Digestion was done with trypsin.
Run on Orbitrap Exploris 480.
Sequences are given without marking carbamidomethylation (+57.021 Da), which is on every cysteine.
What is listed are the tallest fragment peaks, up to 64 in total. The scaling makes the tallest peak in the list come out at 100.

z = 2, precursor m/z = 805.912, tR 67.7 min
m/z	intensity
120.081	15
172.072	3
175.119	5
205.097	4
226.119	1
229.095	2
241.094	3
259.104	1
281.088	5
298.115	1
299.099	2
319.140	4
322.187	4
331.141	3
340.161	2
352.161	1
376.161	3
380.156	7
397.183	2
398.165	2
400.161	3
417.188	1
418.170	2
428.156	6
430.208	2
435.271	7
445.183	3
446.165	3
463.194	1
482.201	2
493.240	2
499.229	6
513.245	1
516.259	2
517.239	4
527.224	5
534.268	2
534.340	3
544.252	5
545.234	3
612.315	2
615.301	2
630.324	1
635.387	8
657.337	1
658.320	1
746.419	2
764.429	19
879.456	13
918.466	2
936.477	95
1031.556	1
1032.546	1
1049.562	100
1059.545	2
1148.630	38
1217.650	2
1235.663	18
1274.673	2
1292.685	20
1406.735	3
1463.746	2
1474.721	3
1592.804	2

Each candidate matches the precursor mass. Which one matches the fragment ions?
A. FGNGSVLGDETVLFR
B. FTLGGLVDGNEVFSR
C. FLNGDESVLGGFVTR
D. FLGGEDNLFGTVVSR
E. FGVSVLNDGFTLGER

A fits best.

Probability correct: 99%
What each peak is:
120.081: Imm-F
172.072: int GN
175.119: y1
205.097: b2
229.095: int GNG
241.094: int NGS-18
259.104: int NGS
319.140: b3
322.187: y2
376.161: b4
435.271: y3
445.183: b5-18
446.165: b5-17
463.194: b5
534.340: y4
544.252: b6-18
545.234: b6-17
635.387: y5
657.337: b7-18
658.320: b7-17
746.419: y6-18
764.429: y6
879.456: y7
918.466: y8-18
936.477: y8
1031.556: y9-18
1049.562: y9
1148.630: y10
1217.650: y11-18
1235.663: y11
1274.673: y12-18
1292.685: y12
1406.735: y13
1463.746: y14